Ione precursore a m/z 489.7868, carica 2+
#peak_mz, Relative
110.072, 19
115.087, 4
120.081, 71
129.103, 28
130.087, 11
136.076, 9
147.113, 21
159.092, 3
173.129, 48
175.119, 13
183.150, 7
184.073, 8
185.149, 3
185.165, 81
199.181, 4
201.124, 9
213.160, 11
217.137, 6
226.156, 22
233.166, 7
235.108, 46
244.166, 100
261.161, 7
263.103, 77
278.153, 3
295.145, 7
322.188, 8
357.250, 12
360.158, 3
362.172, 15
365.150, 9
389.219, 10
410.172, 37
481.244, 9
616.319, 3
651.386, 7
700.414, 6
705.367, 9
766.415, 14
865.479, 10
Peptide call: IVDFFLPK (99%)
PTMs: none
Chemical formula: C50H75N9O11
Calculated monoisotopic mass: 977.5586 Da
Precursor mass error: +0.5 ppm
Cleavages seen: 6 of 7
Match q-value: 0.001
Protein match: Small ribosomal subunit protein uS5 (NCU06047, Q7S503)
Species: Neurospora crassa
Termini: one end was not made by the enzyme
Assignments: 120.08 -> F immonium; 129.10 -> y1-H2O; 130.09 -> y1-NH3; 147.11 -> y1; 185.17 -> a2; 213.16 -> b2; 226.16 -> y2-H2O; 233.17 -> int FL-CO; 235.11 -> int DF-CO; 244.17 -> y2; 261.16 -> int FL; 263.10 -> int DF; 295.15 -> int FF; 357.25 -> y3; 362.17 -> int VDF; 410.17 -> int DFF; 651.39 -> y5; 766.42 -> y6; 865.48 -> y7

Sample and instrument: The sample was taken from Neurospora crassa. Experimental condition: strain: FGSC 2489; genotype: wild type; medium: Vogel's salts, pre-grown on 2% sucrose; treatment: cellobiose; dose: 0.5%; time: 2 minute. Digestion was done with trypsin. Acquisition was done on Q Exactive.